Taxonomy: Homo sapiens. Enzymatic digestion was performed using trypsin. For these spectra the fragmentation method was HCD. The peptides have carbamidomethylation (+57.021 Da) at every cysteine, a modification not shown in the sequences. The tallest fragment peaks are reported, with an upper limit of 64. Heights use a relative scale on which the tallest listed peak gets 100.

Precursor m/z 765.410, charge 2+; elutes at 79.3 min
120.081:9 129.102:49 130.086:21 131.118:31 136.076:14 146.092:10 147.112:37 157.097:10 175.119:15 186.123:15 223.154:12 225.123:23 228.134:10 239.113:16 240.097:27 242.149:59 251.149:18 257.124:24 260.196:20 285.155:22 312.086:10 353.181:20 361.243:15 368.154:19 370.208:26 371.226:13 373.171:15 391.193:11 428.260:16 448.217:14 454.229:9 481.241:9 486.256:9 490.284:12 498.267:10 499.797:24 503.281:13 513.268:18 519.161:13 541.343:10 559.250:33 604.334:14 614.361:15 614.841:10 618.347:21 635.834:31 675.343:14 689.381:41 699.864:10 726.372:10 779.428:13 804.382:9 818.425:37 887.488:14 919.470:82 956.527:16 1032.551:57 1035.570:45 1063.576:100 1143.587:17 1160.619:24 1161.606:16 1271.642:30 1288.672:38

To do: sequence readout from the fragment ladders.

For precursor m/z 765.410 and charge 2+: neutral mass 1528.805 Da.

y ions: C-terminus first, starting mass water plus a proton (19.018):
y1 147.112: +128.094 = K
y2 260.196: +113.084 = L/I
y3 361.243: +101.047 = T
y4 490.284: +129.041 = E
y5 618.347: +128.063 = Q
y6 689.381: +71.034 = A
y7 818.425: +129.044 = perhaps E
y8 919.470: +101.045 = T
y9 1032.551: +113.081 = L/I
y10 1160.619: +128.068 = Q
y11 1288.672: +128.053 = Q
End of the y ladder to MH+: 241.14 = possibly L/I + Q (order not shown)

b-ion ladder, read starting at the N-terminus, from a single proton (1.007):
b2 242.149: +241.142 = possibly L/I + Q (order not shown)
b3 370.208: +128.059 = Q
b4 498.267: +128.059 = Q

These singly charged ions give only part of the sequence: <gap 241.142>QQLT<gap 129.044>AQETLK. Any L could be I.

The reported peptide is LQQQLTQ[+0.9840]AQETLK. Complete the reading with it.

241.142: LQ, 241.143 by calculation
129.044: Q[+0.9840], 129.043 by calculation
Calculated mass 1528.810 Da; observed 1528.805 Da.

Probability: 99%
Fragment ions:
* 129.102 = y1-H2O
* 130.086 = y1-NH3
* 147.112 = y1
* 225.123 = b2-NH3
* 242.149 = b2
* 257.124 = internal QQ
* 260.196 = y2
* 353.181 = b3-NH3
* 361.243 = y3
* 370.208 = b3
* 481.241 = b4-NH3
* 490.284 = y4
* 498.267 = b4
* 618.347 = y5
* 635.834 = y11-H2O++
* 689.381 = y6
* 699.864 = y12-H2O++
* 818.425 = y7
* 919.470 = y8
* 1032.551 = y9
* 1143.587 = y10-NH3
* 1160.619 = y10
* 1271.642 = y11-NH3
* 1288.672 = y11